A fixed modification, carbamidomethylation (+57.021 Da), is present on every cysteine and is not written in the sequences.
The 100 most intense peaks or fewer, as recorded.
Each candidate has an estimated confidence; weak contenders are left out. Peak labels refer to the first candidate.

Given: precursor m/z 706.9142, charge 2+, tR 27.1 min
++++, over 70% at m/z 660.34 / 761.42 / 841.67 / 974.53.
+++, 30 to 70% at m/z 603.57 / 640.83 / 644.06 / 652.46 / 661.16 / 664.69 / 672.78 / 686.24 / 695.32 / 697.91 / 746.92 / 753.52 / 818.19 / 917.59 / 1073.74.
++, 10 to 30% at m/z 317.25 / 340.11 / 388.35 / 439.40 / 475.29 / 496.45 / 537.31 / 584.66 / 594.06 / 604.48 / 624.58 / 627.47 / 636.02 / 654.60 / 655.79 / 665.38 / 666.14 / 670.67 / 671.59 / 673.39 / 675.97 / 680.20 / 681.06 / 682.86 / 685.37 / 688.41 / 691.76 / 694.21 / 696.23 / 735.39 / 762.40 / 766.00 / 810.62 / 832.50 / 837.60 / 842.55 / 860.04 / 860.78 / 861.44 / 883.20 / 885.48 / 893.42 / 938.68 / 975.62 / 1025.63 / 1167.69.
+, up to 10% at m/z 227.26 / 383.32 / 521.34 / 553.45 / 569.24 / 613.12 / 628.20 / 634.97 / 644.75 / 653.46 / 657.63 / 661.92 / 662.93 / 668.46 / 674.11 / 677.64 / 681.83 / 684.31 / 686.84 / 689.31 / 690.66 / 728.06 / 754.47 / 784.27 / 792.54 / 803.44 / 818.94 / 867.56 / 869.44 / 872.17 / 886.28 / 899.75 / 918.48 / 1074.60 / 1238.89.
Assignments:
317.25 y3 +AAR
388.35 y4 +A
475.29 y5 +S
660.34 y8 +GGA
761.42 y9 +T
917.59 y11 +GV
974.53 y12 +G
1073.74 y13 +V
537.31 y13++
594.06 y14++ +I
227.26 b2 +IL
439.40 b4 +IV
496.45 b5 +G
553.45 b6 +G
652.46 b7 +V
753.52 b8 +T
810.62 b9 +G
867.56 b10 +G
938.68 b11 +A
1025.63 b12 +S
1167.69 b14 +AA
1238.89 b15 +A
792.54 b9-H2O
697.91 p-H2O++
653.46 b7 M+1
661.16 y8 M+1
754.47 b8 M+1
762.40 y9 M+1
918.48 y11 M+1
975.62 y12 M+1
1074.60 y13 M+1
Interpretation: ILIVGGVTGGASAAAR
Est. probability: 0.99
Elemental formula: C61H109N19O19; Monoisotopic mass: 1411.8147 Da; Cleavages seen: 14 of 15; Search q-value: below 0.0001; Order not fixed by the main ion series: none

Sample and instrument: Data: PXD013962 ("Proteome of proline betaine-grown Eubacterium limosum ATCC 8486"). The sample was taken from Eubacterium limosum. Sample conditions: strain: ATCC 8486; material: cells; medium: defined medium with 50 mM proline betaine; treatment: growth substrate proline betaine. The proteins underwent trypsin digestion. Tandem mass spectra were obtained on Orbitrap Fusion. Fragments were measured at unit resolution, so match them within 0.5 m/z.